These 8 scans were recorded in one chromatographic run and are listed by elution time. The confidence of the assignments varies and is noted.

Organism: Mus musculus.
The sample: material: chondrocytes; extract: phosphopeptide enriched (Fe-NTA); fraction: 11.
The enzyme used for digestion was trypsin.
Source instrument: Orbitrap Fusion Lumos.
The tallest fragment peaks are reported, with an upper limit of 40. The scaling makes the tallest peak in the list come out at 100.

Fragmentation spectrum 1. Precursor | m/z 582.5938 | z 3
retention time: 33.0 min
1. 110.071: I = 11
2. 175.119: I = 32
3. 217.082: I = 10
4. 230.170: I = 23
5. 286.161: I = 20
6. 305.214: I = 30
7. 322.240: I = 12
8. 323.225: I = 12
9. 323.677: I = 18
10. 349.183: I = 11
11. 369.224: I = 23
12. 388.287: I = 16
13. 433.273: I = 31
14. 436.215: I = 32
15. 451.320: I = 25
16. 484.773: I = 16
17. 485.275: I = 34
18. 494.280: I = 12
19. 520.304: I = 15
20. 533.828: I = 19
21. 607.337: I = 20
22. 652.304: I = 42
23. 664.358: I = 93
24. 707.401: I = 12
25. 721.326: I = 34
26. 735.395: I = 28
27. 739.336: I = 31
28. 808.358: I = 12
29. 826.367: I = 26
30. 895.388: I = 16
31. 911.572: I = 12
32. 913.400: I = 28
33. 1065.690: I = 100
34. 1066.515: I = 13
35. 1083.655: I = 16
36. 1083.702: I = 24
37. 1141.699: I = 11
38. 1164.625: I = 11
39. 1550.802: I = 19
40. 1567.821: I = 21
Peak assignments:
m/z 175.119: y1
m/z 305.214: tag ion
m/z 349.183: y3
m/z 433.273: b1
m/z 436.215: y4
m/z 520.304: b2
m/z 607.337: b3
m/z 652.304: y6-H3PO4
m/z 664.358: b4
m/z 707.401: a5
m/z 735.395: b5
m/z 739.336: y7-H3PO4
m/z 826.367: y8-H3PO4
m/z 913.400: y9-H3PO4
ID: (tmtpro)-QSSGASSSS(ph)FSSSR 0.85; or (tmtpro)-QSSGASSSSFS(ph)SSR 0.10; or (tmtpro)-QSSGASSS(ph)SFSSSR 0.05
These differ only in where the modification sits.

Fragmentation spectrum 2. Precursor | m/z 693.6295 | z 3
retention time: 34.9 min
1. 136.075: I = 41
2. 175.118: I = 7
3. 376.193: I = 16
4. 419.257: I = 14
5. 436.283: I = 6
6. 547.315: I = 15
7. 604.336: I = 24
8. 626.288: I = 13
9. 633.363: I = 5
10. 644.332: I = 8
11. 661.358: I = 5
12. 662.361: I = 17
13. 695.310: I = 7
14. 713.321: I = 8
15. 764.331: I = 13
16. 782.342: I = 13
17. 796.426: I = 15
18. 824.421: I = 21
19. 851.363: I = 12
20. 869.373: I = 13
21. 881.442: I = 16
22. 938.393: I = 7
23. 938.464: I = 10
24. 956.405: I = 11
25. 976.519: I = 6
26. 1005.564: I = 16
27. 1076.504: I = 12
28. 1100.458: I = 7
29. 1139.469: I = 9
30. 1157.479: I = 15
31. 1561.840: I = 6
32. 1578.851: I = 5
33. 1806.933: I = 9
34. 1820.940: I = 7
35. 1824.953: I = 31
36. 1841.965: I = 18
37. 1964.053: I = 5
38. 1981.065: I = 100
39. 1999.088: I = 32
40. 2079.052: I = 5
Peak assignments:
m/z 136.075: imm. Y
m/z 175.118: y1
m/z 376.193: y4
m/z 419.257: b1
m/z 547.315: b2
m/z 604.336: b3
m/z 626.288: y6
m/z 633.363: a4
m/z 644.332: b4-NH3
m/z 661.358: b4
m/z 695.310: y7-H2O
m/z 713.321: y7
m/z 782.342: y8-H3PO4
m/z 796.426: a5
m/z 824.421: b5
m/z 869.373: y9-H3PO4
m/z 881.442: b6
m/z 938.464: b7
m/z 956.405: y10-H3PO4
m/z 1100.458: y12-H3PO4
m/z 1157.479: y13-H3PO4
ID: (tmtpro)-NQGGYGGSSSS(ph)SSYGSGR 0.70; or (tmtpro)-NQGGYGGSSSSS(ph)SYGSGR 0.20; or (tmtpro)-NQGGYGGSSS(ph)SSSYGSGR 0.05
These differ only in where the modification sits.

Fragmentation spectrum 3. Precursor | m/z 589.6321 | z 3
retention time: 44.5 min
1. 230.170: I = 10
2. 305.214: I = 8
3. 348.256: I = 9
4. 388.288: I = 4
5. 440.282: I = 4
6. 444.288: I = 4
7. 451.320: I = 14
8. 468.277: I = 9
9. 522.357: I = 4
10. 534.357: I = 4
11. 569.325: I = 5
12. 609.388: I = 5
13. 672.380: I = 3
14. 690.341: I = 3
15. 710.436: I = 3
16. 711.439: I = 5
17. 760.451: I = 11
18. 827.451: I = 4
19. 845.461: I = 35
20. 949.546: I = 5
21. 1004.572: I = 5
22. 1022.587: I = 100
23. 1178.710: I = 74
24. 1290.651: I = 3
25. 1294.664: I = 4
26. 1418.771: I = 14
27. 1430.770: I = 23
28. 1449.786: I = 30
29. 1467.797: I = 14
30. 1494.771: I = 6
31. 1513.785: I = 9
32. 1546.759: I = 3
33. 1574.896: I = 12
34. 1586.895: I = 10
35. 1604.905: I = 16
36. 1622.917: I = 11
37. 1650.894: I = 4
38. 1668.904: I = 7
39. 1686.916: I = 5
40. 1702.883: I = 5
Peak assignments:
m/z 305.214: tag ion
m/z 451.320: y1
m/z 534.357: y2-CH4SO
m/z 672.380: b3-NH3
m/z 760.451: y4-CH4SO
m/z 845.461: b5-H3PO4
ID: (tmtpro)-RPMSS(ph)PEM(ox)K(tmtpro) 0.65; or (tmtpro)-RPMS(ph)SPEM(ox)K(tmtpro) 0.25
These differ only in where the modification sits.

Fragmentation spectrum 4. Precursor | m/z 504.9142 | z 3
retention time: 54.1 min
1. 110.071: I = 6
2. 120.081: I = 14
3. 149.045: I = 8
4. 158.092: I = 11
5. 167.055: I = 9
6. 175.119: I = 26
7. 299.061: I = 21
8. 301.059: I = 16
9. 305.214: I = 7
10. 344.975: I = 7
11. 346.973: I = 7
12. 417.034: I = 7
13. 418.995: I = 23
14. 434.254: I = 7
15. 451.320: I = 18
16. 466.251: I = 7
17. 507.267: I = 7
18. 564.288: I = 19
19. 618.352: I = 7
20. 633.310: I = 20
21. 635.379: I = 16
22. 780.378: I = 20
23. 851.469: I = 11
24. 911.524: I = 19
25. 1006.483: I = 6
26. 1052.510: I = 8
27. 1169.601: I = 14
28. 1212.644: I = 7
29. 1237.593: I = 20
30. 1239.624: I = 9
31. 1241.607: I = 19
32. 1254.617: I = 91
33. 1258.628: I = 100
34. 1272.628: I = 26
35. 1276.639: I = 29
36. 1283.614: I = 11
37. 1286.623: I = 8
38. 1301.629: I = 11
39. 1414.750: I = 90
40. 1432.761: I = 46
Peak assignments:
m/z 120.081: imm. F
m/z 158.092: y1-NH3
m/z 175.119: y1
m/z 305.214: tag ion
m/z 507.267: y5
m/z 564.288: y6
m/z 618.352: b3-NH3
m/z 633.310: y7-H3PO4
m/z 635.379: b3
m/z 780.378: y8-H3PO4
m/z 851.469: b5-H3PO4
m/z 1169.601: b9-H3PO4
ID: (tmtpro)-SSRFS(ph)GGFGAR 0.99

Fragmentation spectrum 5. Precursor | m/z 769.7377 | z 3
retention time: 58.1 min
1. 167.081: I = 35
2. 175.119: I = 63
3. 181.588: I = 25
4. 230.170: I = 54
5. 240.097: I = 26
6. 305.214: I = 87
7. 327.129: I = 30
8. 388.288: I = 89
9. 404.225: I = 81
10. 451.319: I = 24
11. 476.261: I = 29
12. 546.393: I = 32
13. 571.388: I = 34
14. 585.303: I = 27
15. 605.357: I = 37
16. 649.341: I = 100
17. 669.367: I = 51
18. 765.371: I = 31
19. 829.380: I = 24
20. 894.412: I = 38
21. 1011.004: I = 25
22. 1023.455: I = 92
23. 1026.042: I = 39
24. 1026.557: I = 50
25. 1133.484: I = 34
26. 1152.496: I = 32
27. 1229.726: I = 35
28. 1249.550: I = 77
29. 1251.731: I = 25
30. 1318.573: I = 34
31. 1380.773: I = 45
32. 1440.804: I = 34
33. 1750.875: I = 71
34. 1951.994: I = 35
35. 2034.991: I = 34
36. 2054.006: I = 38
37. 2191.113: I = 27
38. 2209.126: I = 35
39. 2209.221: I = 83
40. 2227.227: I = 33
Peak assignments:
m/z 175.119: y1
m/z 305.214: tag ion
m/z 605.357: b3
m/z 669.367: y7-H3PO4
m/z 1229.726: y9-H3PO4
ID: (tmtpro)-TQAYPDQK(tmtpro)PGTS(ph)GLR 0.60; or (tmtpro)-TQAYPDQK(tmtpro)PGT(ph)SGLR 0.30
These differ only in where the modification sits.

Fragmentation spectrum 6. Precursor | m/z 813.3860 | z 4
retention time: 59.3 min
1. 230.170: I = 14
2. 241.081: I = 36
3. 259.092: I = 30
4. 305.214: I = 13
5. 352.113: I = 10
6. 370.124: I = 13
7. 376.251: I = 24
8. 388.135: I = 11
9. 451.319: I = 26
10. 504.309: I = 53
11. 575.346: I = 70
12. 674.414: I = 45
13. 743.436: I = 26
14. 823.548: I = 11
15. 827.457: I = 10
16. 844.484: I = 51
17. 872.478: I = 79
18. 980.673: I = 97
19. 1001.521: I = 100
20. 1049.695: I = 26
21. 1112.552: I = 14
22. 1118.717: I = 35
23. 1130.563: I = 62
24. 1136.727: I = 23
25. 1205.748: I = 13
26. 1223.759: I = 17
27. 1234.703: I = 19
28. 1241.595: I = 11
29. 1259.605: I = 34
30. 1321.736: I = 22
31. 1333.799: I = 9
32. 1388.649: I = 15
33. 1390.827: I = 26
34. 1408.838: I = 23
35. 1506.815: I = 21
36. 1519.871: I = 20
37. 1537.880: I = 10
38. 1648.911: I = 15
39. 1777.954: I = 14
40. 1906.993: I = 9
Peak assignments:
m/z 241.081: int EE-H2O
m/z 259.092: int EE
m/z 305.214: tag ion
m/z 370.124: int EEE-H2O
m/z 376.251: b1
m/z 388.135: int EEE
m/z 451.319: y1
m/z 504.309: b2
m/z 575.346: b3
m/z 674.414: b4
m/z 743.436: b5-H3PO4
m/z 872.478: b6-H3PO4
m/z 980.673: y3
m/z 1001.521: b7-H3PO4
m/z 1049.695: y4-H3PO4
m/z 1130.563: b8-H3PO4
m/z 1136.727: y5-H3PO4
m/z 1223.759: y6-H3PO4
m/z 1234.703: y5
m/z 1259.605: b9-H3PO4
m/z 1321.736: y6
m/z 1388.649: b10-H3PO4
m/z 1408.838: y8-H3PO4
m/z 1506.815: y8
m/z 1537.880: y9-H3PO4
ID: (tmtpro)-AQAVS(ph)EEEEEEEGQSSS(ph)PK(tmtpro)K(tmtpro) 0.95

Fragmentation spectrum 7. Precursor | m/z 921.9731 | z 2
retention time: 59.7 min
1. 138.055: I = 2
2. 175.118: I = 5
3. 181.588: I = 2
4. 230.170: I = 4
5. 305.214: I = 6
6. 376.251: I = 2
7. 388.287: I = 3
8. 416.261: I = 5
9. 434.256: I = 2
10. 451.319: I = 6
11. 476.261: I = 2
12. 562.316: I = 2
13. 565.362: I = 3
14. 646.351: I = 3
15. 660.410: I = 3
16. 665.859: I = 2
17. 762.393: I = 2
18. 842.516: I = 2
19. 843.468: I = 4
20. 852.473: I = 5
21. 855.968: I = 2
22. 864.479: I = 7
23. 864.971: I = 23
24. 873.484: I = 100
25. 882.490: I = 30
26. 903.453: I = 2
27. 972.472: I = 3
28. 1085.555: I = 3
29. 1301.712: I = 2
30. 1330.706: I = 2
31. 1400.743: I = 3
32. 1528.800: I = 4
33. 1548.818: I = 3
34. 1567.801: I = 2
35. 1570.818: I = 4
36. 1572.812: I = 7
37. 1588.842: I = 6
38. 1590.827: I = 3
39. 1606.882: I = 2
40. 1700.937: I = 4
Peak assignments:
m/z 175.118: y1
m/z 305.214: tag ion
m/z 376.251: b1
m/z 416.261: y4
m/z 646.351: y6
m/z 660.410: b3
m/z 842.516: b5-H3PO4
m/z 903.453: y8
m/z 972.472: y9-H3PO4
m/z 1085.555: y10-H3PO4
m/z 1400.743: b10-H3PO4
ID: (tmtpro)-AQRLS(ph)QETEALGR 0.90

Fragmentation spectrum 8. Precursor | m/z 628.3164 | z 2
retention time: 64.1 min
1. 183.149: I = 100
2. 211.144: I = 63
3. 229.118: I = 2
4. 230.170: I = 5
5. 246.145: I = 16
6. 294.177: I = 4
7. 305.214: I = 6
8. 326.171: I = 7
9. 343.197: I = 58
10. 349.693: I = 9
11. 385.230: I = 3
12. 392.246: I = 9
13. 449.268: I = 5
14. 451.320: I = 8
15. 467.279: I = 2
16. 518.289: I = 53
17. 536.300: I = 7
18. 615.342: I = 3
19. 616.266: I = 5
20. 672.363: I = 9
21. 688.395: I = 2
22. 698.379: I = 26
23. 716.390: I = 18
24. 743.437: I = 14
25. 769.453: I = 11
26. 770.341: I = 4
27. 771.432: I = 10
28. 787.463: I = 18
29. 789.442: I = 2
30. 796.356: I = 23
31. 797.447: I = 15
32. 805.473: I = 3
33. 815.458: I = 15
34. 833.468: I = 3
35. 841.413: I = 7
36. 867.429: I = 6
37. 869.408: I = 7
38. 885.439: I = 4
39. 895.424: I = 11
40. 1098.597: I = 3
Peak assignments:
m/z 229.118: y2-NH3
m/z 246.145: y2
m/z 305.214: tag ion
m/z 326.171: y3-NH3
m/z 343.197: y3
m/z 392.246: b1
m/z 449.268: b2
m/z 518.289: b3-H3PO4
m/z 615.342: b4-H3PO4
m/z 616.266: b3
m/z 716.390: b5-H3PO4
m/z 796.356: b5-H2O
m/z 815.458: b6-H3PO4
m/z 895.424: b6-H2O
ID: (tmtpro)-SGS(ph)PTVPIN 0.99